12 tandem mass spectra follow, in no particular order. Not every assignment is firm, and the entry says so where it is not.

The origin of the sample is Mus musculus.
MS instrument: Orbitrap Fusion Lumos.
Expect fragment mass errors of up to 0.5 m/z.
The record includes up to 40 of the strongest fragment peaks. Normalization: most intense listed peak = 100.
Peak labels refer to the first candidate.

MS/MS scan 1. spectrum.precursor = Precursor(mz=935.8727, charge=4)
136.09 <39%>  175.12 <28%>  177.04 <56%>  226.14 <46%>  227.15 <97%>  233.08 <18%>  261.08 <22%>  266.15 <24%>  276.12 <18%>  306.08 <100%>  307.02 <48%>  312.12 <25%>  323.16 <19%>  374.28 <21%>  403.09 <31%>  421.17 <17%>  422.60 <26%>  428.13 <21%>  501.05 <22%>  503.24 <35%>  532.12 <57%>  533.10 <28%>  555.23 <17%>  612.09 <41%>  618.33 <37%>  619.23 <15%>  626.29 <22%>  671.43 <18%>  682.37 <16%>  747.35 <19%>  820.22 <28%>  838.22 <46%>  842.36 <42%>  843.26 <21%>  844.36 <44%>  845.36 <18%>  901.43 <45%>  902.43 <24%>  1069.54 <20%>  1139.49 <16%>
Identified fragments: no assignments
Likeliest peptide: no reliable match

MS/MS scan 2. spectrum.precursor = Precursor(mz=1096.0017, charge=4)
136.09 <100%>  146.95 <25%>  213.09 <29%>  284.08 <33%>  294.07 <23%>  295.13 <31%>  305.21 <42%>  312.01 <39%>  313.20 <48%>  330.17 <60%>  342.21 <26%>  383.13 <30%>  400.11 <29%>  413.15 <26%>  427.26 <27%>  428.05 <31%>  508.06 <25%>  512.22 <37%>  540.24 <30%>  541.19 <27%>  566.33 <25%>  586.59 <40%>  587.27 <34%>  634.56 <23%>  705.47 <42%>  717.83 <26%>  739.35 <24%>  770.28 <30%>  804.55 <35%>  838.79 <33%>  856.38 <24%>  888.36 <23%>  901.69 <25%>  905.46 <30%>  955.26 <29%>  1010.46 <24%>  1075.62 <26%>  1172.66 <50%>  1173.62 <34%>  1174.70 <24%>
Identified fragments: no assignments
Likeliest peptide: no peptide assigned

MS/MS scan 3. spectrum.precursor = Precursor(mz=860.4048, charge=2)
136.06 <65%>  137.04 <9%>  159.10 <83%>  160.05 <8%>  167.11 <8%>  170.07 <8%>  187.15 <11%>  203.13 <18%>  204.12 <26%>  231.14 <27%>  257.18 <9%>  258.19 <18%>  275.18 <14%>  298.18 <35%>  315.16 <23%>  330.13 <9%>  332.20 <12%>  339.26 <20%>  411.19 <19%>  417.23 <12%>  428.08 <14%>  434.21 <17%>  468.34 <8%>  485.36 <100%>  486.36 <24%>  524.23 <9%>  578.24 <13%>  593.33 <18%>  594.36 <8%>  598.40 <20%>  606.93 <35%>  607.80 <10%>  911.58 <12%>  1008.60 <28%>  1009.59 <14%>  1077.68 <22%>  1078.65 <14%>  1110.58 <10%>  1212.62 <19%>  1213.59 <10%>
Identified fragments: {"y2": 275.18, "y4": 485.36, "y5": 598.40, "y8": 911.58, "b2": 231.14, "b3": 417.23, "y2-H2O": 257.18, "y2-NH3": 258.19, "y4-NH3": 468.34, "y10-H3PO4": 1077.68, "a2": 203.13, "immonium W": 159.10, "y4 isotope": 486.36}
Likeliest peptide: TEWQPS(ph)PTDIPLQK
Est. probability: 98%

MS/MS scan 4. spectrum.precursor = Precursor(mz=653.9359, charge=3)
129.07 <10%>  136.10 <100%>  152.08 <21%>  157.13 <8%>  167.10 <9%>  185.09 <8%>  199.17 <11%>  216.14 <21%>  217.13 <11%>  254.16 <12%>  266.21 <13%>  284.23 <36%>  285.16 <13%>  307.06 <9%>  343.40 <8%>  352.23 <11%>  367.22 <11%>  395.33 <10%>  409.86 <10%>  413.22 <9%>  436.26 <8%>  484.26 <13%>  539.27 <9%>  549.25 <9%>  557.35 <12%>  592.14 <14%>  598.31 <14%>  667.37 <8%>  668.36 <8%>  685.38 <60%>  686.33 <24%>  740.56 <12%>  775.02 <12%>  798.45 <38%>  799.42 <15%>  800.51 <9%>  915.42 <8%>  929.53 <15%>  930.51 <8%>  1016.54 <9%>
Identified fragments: {"y2": 284.23, "y3": 413.22, "y4": 484.26, "y5": 598.31, "y6": 685.38, "y6++": 343.40, "y7": 798.45, "y8": 929.53, "y9": 1016.54, "y10++": 557.35, "b2": 216.14, "y2-H2O": 266.21, "y6-H2O": 667.37, "y6-NH3": 668.36, "y14-H3PO4++": 740.56, "b2-NH3": 199.17, "b5-H2O": 549.25, "y6 isotope": 686.33, "y7 isotope": 799.42, "y8 isotope": 930.51}
Likeliest peptide: TNS(ph)PSIS(ph)PSMLSNAEHK
Est. probability: 80%
Alternatives: TNSPS(ph)IS(ph)PSMLSNAEHK (prob. 10%); TNS(ph)PS(ph)ISPSMLSNAEHK (prob. 5%)
These differ only in where the modification sits.

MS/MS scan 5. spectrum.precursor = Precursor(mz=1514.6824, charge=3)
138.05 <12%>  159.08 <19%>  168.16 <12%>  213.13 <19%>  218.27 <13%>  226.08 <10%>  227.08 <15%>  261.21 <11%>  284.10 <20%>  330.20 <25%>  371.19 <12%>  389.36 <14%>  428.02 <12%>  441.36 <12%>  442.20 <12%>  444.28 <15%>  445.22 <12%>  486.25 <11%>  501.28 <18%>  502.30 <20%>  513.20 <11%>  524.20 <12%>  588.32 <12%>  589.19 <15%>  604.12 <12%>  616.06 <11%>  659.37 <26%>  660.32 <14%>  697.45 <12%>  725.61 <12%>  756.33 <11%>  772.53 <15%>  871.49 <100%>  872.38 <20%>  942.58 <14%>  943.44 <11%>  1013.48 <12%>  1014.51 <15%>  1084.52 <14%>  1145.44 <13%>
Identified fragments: no assignments
Likeliest peptide: no confident match

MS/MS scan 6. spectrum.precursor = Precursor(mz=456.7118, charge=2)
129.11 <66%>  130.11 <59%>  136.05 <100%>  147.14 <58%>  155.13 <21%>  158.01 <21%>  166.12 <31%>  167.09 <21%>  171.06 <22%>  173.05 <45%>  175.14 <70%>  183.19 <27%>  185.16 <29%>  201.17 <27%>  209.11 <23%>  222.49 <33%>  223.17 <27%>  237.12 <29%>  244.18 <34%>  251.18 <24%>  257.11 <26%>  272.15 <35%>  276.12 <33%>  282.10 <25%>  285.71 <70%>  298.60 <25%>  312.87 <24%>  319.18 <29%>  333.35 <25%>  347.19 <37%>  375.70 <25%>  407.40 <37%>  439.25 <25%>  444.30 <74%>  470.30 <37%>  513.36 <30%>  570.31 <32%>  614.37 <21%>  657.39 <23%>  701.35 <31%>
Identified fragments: {"y1": 175.14, "y2": 276.12, "y3": 347.19, "y4": 444.30, "b2": 201.17, "y1-NH3": 158.01, "y5-H3PO4": 513.36, "y6-H3PO4": 614.37, "y7-H3PO4": 701.35, "b2-H2O": 183.19, "a2": 173.05, "p-H3PO4++": 407.40}
Likeliest peptide: LSTS(ph)PATR
Est. probability: 90%
Alternatives: LST(ph)SPATR (prob. 5%)
These differ only in where the modification sits.

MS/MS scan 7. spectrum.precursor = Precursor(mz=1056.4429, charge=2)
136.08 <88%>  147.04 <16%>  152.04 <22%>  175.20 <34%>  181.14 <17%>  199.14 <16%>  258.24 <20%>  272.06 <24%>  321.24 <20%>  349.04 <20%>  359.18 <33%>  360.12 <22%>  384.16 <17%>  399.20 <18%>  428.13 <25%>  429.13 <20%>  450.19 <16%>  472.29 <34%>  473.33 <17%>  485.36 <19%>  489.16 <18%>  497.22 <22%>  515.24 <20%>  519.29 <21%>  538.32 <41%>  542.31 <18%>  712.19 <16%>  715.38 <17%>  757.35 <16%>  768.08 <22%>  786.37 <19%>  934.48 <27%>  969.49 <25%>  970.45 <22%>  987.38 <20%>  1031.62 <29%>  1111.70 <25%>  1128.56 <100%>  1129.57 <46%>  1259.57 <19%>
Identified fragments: no assignments
Likeliest peptide: no confident match

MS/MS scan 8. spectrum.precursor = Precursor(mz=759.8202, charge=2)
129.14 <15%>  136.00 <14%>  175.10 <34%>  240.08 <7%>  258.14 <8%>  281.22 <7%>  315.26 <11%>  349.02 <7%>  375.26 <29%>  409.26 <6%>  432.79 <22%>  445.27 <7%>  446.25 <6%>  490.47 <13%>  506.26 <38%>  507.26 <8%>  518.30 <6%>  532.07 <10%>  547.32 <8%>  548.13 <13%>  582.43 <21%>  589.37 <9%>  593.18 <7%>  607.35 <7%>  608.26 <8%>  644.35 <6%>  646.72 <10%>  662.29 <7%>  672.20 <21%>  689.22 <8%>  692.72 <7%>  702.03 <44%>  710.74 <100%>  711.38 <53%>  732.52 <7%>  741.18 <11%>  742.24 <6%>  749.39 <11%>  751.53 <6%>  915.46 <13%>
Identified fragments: {"y1": 175.10, "y3": 409.26, "y4": 506.26, "y5": 662.29, "y6": 749.39, "y6++": 375.26, "y7++": 432.79, "y8++": 490.47, "y9++": 548.13, "b2": 258.14, "y5-H2O": 644.35, "y6-NH3": 732.52, "y10-H3PO4++": 582.43, "y11-H3PO4++": 646.72, "b2-H2O": 240.08, "b6-H3PO4": 672.20, "b8-H3PO4": 915.46, "p-H3PO4++": 710.74, "y4 isotope": 507.26}
Likeliest peptide: KES(ph)DDDSRPPHR
Est. probability: 99%

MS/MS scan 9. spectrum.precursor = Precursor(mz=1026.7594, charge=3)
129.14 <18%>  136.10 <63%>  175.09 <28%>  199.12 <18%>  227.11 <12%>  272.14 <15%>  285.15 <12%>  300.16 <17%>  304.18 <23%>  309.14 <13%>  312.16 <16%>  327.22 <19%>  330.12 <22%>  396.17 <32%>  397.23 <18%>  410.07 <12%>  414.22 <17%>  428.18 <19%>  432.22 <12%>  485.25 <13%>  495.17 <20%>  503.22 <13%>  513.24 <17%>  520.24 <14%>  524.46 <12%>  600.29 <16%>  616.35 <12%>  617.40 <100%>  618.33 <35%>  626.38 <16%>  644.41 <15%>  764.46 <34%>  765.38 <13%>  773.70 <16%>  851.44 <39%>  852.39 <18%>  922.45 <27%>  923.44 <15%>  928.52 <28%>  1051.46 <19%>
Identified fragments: no assignments
Likeliest peptide: unidentified

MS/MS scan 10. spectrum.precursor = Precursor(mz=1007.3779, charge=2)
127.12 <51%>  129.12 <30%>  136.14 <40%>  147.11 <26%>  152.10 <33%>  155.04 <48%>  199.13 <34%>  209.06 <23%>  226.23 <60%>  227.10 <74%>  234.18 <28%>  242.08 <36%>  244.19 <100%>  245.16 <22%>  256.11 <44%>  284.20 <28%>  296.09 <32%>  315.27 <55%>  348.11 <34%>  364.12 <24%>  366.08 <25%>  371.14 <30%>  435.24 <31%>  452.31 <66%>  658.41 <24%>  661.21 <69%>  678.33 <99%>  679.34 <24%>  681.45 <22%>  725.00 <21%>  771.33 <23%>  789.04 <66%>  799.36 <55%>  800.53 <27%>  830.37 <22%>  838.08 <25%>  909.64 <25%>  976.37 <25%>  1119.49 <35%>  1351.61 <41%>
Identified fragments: {"y1": 147.11, "y2": 244.19, "y3": 315.27, "y4": 452.31, "y6": 678.33, "y11++": 658.41, "b2": 155.04, "b3": 242.08, "y1-H2O": 129.12, "y2-H2O": 226.23, "y2-NH3": 227.10, "y4-NH3": 435.24, "y14-H3PO4++": 725.00, "a2": 127.12, "y16-H3PO4++ or y15++": 838.08, "y6 isotope": 679.34}
Likeliest peptide: GPSPEGSSSS(ph)ESS(ph)PEHAPK
Est. probability: 25%
Alternatives: GPSPEGSSSSES(ph)S(ph)PEHAPK (prob. 20%); GPSPEGSS(ph)SSESS(ph)PEHAPK (prob. 15%); GPSPEGSSS(ph)SESS(ph)PEHAPK (prob. 15%)
These differ only in where the modification sits.

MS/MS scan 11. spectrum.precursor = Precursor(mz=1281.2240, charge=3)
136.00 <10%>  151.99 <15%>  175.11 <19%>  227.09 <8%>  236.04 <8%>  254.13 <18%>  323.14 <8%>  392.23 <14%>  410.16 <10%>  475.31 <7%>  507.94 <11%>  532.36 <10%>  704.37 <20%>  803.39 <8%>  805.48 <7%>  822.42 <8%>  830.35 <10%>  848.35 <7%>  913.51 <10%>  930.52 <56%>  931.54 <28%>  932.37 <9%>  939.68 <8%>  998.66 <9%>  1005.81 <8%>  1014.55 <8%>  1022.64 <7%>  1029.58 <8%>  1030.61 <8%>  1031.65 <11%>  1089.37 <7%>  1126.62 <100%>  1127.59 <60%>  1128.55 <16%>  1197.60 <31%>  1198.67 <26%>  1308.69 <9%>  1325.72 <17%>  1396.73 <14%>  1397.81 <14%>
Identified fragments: no assignments
Likeliest peptide: unknown

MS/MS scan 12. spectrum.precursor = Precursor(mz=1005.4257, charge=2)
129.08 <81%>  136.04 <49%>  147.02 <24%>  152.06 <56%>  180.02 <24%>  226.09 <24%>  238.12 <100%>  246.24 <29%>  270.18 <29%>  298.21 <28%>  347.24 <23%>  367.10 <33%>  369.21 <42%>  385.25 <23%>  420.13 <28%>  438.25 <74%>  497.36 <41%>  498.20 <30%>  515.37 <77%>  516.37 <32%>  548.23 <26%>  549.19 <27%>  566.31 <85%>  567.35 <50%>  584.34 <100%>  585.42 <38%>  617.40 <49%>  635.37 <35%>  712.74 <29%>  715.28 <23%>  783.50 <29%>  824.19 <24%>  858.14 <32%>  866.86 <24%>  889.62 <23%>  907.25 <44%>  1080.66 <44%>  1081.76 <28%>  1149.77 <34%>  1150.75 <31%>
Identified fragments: no assignments
Likeliest peptide: unidentified